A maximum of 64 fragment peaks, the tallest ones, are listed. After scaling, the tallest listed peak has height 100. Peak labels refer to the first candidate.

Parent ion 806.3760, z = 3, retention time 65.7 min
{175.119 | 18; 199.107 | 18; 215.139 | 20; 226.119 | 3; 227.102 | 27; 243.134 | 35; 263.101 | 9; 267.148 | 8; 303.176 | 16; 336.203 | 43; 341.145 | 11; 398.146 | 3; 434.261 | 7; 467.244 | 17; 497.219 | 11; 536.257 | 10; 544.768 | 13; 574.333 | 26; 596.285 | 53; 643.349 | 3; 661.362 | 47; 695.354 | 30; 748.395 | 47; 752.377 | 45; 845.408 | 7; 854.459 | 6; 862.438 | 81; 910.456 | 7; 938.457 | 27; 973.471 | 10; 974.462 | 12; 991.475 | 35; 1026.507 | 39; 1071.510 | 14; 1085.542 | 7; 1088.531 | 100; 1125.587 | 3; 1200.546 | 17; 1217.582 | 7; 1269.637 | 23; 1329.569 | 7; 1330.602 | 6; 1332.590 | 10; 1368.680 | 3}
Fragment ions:
y1+: 175.119
y3+: 303.176
y6+: 574.333
y7+: 661.362
y8+: 748.395
y9+: 862.438
y10+: 991.475
y11+: 1088.531
y11++: 544.768
y12+: 1217.582
y13+: 1332.590
b3+: 336.203
b4+: 467.244
b5+: 596.285
b6+: 695.354
b7+: 752.377
b8+: 938.457
b10+: 1200.546
y7-H2O+: 643.349
y9-NH3+: 845.408
y10-H2O+: 973.471
y10-NH3+: 974.462
y11-NH3+: 1071.510
y11-NH3++: 536.257
a8+: 910.456
int. EP-CO: 199.107
int. TI: 215.139
int. EP: 227.102
int. FD: 263.101
int. PEN: 341.145
int. HME: 398.146
int. VHME: 497.219
Top hit: VVHMEVGWFDEPENSSGTIGAR - near certain, 99%
Mods: none | Error: -2.3 ppm | Explained intensity: 84% | Cleavages seen: 16 of 21 | Order not shown by the fragments: V1-H3, G17-I19, G20-A21
Apparently also in the isolation window: IEVGSVGDSFSVSSLK [z=2] - b2+ 243.134, y4+ 434.261, y8+ 854.459, y10+ 1026.507, y13+ 1269.637

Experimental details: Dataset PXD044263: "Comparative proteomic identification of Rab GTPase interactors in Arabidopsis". This one is from Arabidopsis thaliana. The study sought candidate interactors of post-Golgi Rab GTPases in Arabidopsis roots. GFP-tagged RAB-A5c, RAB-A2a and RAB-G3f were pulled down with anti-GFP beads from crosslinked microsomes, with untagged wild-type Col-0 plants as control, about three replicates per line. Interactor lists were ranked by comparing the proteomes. Experimental condition: strain: Col-0; material: roots; treatment: naphthyl acetic acid; dose: 5 µM; time: 3 days after treatment (17 days growth); medium: 0.3x Murashige and Skoog, 1% sucrose, liquid; extract: anti-GFP co-immunoprecipitation of crosslinked microsomes. Enzymatic digestion was performed using trypsin. What were the spectra measured on? Q Exactive.